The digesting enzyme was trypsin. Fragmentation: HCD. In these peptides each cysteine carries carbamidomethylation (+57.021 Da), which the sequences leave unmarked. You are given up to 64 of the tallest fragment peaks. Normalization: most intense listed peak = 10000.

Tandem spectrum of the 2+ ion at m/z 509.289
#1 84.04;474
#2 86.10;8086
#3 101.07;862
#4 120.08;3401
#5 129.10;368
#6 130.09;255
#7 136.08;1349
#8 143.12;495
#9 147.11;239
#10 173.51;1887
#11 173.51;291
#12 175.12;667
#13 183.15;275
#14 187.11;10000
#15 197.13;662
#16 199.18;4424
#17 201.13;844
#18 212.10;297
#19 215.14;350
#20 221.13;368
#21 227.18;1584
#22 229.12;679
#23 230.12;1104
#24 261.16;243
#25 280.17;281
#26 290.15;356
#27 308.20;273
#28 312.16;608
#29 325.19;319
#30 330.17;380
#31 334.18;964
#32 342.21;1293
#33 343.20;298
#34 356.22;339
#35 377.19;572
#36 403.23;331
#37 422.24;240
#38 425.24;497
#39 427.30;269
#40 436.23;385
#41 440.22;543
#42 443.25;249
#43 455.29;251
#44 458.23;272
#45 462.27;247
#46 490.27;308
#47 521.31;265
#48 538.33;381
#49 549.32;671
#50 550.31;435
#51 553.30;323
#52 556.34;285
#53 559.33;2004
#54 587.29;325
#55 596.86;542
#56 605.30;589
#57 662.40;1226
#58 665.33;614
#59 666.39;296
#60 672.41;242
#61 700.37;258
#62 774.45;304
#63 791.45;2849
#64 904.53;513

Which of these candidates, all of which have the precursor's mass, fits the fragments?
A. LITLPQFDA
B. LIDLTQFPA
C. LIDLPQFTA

LIDLTQFPA, labeled B.

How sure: almost certain, 99%
Fragment matches: imm. Q-NH3 (84.04), imm. L/I (86.10), imm. Q (101.07), imm. F (120.08), y2 (187.11), internal-LT-H2O (197.13), a2 (199.18), internal-ID-CO (201.13), internal-TQ-H2O (212.10), internal-LT (215.14), b2 (227.18), internal-ID (229.12), internal-TQ (230.12), internal-DLT-H2O (312.16), internal-LTQ-H2O (325.19), internal-DLT (330.17), y3 (334.18), b3 (342.21), internal-LTQ (343.20), internal-TQF (377.19), a4 (427.30), internal-IDLT (443.25), b4 (455.29), internal-DLTQ (458.23), internal-LTQF (490.27), b5-H2O (538.33), b5 (556.34), b6-H2O (666.39)